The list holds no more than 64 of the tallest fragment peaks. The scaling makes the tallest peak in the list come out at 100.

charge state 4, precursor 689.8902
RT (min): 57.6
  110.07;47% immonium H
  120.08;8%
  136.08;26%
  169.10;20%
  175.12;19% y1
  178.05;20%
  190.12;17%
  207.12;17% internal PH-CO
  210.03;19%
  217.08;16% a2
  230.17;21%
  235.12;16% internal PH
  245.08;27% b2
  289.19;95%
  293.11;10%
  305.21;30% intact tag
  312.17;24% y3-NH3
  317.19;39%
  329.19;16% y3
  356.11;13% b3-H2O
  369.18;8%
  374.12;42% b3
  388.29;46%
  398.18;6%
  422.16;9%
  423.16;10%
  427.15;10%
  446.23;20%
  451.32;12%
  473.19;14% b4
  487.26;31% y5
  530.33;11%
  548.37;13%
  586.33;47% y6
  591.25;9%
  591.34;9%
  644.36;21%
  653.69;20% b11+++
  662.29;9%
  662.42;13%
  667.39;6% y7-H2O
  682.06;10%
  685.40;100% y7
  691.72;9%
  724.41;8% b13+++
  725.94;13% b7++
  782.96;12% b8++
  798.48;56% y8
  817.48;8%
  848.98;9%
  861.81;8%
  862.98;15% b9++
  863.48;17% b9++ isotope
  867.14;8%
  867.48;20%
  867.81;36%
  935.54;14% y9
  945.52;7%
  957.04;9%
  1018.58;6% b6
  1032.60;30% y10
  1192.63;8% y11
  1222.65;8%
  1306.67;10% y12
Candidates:
#1 DEEVLK(+304.21)K(+304.21)NC(+57.02)PHIVVGTPGR [very high, 99%]
Modified residues: a TMTpro tag on K6, a TMTpro tag on K7 and carbamidomethylation on C9
Theoretical neutral mass: 2755.5300 Da
Error: +0.6 ppm
Explained intensity: 52%
Cleavages seen: 14 of 18
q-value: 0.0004
Protein match: Spliceosome RNA helicase Ddx39b (Ddx39b, Q9Z1N5)
Protein positions: 157-175
Residues whose order the peaks leave open: D1-E2, L5-K6, G15-T16, P17-G18

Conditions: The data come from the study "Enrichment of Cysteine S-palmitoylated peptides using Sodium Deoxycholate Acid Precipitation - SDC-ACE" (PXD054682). Organisms in this study: Acyrthosiphon pisum and Mus musculus. Recorded for this sample: material: tissue membrane protein fraction (pooled TMT mix of six tissues); tmt channels: kidney, heart, brain, liver, brown adipose tissue, white adipose tissue (2 replicates each), tissue mixture; extract: SDC-ACE enriched de-palmitoylated peptides; method: TMTpro labelling, high pH RP fractionation, Orbitrap Exploris 480, HCD; fraction: high pH fraction 05. Protease: trypsin. Fragmentation was carried out by HCD.